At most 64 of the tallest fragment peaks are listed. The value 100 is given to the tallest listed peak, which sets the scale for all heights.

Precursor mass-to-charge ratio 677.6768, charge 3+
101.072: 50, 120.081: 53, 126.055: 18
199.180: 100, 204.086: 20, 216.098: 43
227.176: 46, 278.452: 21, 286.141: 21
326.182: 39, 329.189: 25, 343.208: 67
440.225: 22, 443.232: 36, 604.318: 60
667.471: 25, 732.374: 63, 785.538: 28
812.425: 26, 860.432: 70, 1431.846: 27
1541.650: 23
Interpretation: LLSEEEAASQIQQFNPGR[+14.0157]
ID confidence: uncertain, 40%
Ions assigned: 343.208 y3, 604.318 y5, 732.374 y6, 860.432 y7, 227.176 b2, 326.182 y3-NH3, 440.225 y4-NH3, 199.180 a2, 216.098 internal SQ, 101.072 Q immonium, 120.081 F immonium

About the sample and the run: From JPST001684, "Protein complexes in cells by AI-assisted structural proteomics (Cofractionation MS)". Species of origin: Bacillus subtilis subsp. subtilis str. 168. Sample details: strain: 168. Proteolysis: trypsin. The instrument was Q Exactive.